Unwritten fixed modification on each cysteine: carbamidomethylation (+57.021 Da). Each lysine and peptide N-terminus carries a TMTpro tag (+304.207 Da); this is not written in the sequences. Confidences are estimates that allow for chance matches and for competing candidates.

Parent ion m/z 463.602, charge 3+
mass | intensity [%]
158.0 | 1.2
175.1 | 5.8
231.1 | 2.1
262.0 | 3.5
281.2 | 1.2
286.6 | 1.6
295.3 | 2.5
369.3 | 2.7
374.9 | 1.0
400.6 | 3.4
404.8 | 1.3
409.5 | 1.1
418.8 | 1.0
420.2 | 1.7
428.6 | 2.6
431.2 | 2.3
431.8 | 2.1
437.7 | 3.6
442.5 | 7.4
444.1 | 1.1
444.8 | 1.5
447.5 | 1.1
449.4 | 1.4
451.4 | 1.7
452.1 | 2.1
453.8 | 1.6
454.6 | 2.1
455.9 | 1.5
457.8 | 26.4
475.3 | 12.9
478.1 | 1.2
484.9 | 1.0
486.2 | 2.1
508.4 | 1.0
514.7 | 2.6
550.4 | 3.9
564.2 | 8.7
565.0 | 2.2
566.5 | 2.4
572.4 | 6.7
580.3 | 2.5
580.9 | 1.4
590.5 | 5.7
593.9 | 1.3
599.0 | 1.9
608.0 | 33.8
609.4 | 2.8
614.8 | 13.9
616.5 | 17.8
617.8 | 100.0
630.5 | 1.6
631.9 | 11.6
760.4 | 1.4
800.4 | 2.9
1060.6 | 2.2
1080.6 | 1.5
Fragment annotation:
ion	m/z
y1	175.1
y2	262.0
y4	475.3
y7	800.4
b1++	231.1
b2++	295.3
b6++	514.7
b7++	564.2
b8++	608.0
Candidate peptides: {"RQPIDNVSR": "secure"}
Mods: only the fixed ones | Elemental formula: C52[13C]7H102N18[15N]2O18 | Bonds covered: 6 of 8 | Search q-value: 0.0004 | From protein: Integrator complex subunit 1 (Ints1, Q6P4S8) | Position in protein: 342-350

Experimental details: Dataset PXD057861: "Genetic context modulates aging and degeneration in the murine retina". The material is from Mus musculus. Sample details: material: retina; mixed conditions: nine mouse strains at 4, 12 and 18 months, both sexes, plus pooled carrier channel. Digestion enzyme: trypsin. Tandem mass spectra were obtained on Orbitrap Eclipse by means of CID fragmentation. The fragment scans are low resolution (about ±0.5 m/z).